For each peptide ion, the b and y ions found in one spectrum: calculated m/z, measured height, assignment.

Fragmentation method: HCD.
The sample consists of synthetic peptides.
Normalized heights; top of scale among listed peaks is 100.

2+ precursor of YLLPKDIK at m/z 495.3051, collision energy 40
147.113 100 y1+
260.197 35 y2+
277.155 31 b2+
365.710 8 b6++
375.224 8 y3+
600.372 34 y5+
713.456 12 y6+

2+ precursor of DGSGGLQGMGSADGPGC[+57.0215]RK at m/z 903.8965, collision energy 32
374.131 17 b5+
487.215 9 b6+
617.319 9 y5+
674.340 100 y6+
789.367 11 y7+
846.383 20 y18++
860.404 11 y8+
947.436 13 y9+
1004.458 36 y10+
1135.498 17 y11+
1192.520 70 y12+
1320.578 23 y13+

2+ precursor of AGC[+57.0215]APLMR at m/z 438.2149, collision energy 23
129.066 6 b2+
175.119 5 y1+
289.096 36 b3+
306.159 1 y2+
360.134 12 b4+
374.186 42 y6++
402.696 11 y7++
516.296 100 y4+
587.333 53 y5+
747.364 14 y6+
804.385 7 y7+

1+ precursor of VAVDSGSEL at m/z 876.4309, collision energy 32
171.113 100 b2+
261.145 17 y2+
270.181 24 b3+
348.177 8 y3+
385.208 40 b4+
405.198 8 y4+
472.240 15 b5+
492.230 22 y5+
529.262 12 b6+
607.257 10 y6+
616.294 12 b7+
706.325 17 y7+
745.336 13 b8+

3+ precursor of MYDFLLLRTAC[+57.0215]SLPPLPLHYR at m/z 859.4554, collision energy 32
175.119 4 y1+
295.111 8 b2+
338.182 4 y2+
343.193 5 y5++
410.138 12 b3+
448.261 12 y7++
496.787 90 y8++
670.291 5 b5+
685.378 30 y5+
798.462 4 y6+
840.954 4 y14++
895.515 43 y7+
897.496 12 y15++
954.038 16 y16++
992.568 100 y8+
1010.580 17 y17++
1084.114 8 y18++
1105.652 5 y9+
1141.628 16 y19++
1224.645 6 b10+
1471.707 12 b12+
1584.791 28 b13+